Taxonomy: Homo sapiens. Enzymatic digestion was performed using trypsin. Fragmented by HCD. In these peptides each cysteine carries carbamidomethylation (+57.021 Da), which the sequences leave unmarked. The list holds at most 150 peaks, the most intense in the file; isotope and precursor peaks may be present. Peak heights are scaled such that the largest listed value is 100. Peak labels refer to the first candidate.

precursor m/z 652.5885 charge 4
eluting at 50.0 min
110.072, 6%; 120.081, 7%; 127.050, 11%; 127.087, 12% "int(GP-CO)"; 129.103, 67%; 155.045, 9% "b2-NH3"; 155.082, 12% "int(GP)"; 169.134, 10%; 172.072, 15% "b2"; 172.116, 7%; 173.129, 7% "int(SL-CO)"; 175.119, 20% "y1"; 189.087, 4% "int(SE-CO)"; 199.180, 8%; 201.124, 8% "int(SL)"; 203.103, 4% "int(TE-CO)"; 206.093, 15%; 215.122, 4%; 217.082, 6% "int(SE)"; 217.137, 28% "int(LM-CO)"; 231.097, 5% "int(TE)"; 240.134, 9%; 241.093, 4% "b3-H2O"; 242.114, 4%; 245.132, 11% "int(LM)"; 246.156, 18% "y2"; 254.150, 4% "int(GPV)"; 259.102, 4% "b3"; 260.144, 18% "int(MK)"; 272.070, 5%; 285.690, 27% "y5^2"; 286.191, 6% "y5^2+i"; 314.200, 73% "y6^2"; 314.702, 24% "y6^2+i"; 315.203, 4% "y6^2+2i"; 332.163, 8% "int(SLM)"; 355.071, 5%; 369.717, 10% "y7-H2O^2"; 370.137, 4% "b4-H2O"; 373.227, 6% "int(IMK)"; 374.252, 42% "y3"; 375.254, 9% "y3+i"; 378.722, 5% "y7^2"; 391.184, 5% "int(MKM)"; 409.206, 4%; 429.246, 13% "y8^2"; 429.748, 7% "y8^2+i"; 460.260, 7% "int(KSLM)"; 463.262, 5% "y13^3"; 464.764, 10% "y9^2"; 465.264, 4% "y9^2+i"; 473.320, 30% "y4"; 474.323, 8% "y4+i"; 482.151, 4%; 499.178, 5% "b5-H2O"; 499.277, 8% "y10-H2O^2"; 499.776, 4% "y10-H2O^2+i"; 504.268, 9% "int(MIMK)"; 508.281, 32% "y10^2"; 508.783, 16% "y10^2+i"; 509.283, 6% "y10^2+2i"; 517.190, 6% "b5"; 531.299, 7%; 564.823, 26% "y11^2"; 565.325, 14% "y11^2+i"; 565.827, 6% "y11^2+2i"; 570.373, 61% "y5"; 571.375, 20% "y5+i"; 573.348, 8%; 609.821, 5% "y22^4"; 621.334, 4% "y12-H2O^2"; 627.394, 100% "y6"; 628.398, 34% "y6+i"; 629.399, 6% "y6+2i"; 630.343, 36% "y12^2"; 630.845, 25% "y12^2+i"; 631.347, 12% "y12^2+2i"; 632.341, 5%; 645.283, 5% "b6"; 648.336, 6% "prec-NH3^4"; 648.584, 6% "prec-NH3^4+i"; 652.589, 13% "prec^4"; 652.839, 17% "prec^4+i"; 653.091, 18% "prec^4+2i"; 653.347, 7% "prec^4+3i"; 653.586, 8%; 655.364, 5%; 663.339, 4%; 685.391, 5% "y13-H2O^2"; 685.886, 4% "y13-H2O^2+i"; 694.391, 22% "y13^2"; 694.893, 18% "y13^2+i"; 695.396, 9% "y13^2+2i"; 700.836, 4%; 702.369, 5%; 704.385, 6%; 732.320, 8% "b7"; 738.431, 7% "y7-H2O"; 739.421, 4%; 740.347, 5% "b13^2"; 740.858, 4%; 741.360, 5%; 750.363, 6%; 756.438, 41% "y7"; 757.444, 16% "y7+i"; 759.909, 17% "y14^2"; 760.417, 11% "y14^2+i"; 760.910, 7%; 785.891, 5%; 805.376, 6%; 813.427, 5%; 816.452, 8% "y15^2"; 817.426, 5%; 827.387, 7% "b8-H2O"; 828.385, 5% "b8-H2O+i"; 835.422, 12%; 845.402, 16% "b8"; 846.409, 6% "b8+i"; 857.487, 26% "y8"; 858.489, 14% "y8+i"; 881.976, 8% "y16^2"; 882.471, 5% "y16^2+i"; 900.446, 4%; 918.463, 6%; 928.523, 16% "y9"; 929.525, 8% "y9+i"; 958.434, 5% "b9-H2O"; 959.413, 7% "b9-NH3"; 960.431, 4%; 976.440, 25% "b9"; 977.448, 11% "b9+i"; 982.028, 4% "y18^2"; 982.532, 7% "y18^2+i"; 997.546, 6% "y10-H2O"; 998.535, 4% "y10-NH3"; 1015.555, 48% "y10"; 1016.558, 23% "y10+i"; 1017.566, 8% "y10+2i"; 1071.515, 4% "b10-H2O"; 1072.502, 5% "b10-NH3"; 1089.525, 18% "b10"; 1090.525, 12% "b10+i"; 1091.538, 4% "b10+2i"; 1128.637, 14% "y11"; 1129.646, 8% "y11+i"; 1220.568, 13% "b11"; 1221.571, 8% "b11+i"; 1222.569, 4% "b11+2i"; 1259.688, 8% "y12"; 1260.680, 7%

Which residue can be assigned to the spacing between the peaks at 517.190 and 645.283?
The gap amounts to 128.093; the matching residue is lysine (K) at residue mass 128.095.

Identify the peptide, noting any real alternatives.
GNSEEKSLMIMKMISATEGPVKAR
Reliability: 99%